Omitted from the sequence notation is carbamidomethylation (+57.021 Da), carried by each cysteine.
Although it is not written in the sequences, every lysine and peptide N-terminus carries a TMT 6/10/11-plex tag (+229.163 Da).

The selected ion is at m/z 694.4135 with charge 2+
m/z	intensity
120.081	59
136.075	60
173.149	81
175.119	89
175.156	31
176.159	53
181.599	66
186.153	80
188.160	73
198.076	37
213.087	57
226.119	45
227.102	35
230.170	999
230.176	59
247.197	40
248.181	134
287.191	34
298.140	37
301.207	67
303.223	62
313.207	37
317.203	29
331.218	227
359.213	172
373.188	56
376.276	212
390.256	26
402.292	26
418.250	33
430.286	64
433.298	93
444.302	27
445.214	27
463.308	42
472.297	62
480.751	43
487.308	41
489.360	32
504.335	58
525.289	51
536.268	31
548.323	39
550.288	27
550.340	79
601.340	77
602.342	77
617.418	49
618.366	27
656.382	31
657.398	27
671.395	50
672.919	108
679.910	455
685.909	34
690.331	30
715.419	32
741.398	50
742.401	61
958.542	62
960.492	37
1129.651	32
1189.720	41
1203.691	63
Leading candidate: TVPEAIDGK
Confidence: almost certain
Elemental formula: C56[13C]8H108N12[15N]2O19 | Theoretical neutral mass: 1386.8124 Da | Error: +0.0 ppm | Matched intensity: 36% | Backbone bonds with an ion: 6 of 8 | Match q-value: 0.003 | Source protein: Contactin-3 (Cntn3, Q62682) | Location: 648-656 | Measured neutral mass: 1386.812 Da
Annotation: {"y1": 376.276, "y2": 433.298, "y3": 548.323, "y7": 958.542, "b1": 331.218, "b2": 430.286, "b4": 656.382, "y5-NH3": 715.419, "a1": 303.223, "a2": 402.292, "cleaved tag": 230.170}

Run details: Sample source (organism): Rattus norvegicus. The protease here was trypsin. Peptides were fragmented with HCD and the spectra were recorded on Orbitrap Fusion.